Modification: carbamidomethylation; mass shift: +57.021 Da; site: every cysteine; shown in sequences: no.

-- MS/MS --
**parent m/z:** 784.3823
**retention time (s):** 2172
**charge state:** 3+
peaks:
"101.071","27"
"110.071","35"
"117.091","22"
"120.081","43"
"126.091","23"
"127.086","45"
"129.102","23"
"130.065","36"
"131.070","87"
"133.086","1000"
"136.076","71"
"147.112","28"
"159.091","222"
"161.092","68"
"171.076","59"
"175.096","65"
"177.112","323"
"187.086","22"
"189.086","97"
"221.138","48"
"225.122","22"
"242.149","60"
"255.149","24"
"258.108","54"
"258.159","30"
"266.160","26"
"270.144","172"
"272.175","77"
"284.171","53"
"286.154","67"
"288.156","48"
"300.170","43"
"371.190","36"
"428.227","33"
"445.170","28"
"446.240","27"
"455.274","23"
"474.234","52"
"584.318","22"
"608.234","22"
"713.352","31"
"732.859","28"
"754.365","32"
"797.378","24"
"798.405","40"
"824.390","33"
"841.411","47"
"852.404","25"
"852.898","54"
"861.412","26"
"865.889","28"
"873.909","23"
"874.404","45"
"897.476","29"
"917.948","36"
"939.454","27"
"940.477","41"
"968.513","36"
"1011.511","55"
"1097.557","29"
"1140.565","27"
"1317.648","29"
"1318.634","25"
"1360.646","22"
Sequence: TSVWLQEFGYEAVQEEK(carb)HK (prob. 90%)
Modifications: carbamylation on K17 | Calculated mass: 2350.1230 Da | Error: +0.9 ppm | Intensity explained: 38% | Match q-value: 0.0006 | Source protein: Secreted protein (SCO6276, Q93S13) | Organism: Streptomyces coelicolor | Observed mass: 2350.125 Da | Order taken from the database: T1-S2, L5-E7, G9-Y10
Peak labels: immonium Q 101.07, immonium H 110.07, immonium F 120.08, y1-18 129.10, immonium Y 136.08, y1 147.11, immonium W 159.09, a2 161.09, b2-18 171.08, b2 189.09, y2-18 266.16, b3-18 270.14, y2 284.17, b3 288.16, LQE internal 371.19, WLQ internal 428.23, a4 446.24, y3 455.27, b4 474.23, y4 584.32, y5 713.35, y12^2+ 754.37, y6-17 824.39, y6 841.41, y14-18^2+ 873.91, y14-17^2+ 874.40, y15^2+ 939.45, y7 940.48, y8 1011.51, y9 1140.57, y11 1360.65

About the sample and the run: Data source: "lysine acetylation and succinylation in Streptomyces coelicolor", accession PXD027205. Sample: Streptomyces coelicolor. Sample conditions: strain: M145; material: mycelium cells; medium: TSB with 50 mM glucose; time: log phase, 2 days. Digestion: trypsin. Spectra were recorded on Q Exactive HF-X using HCD fragmentation.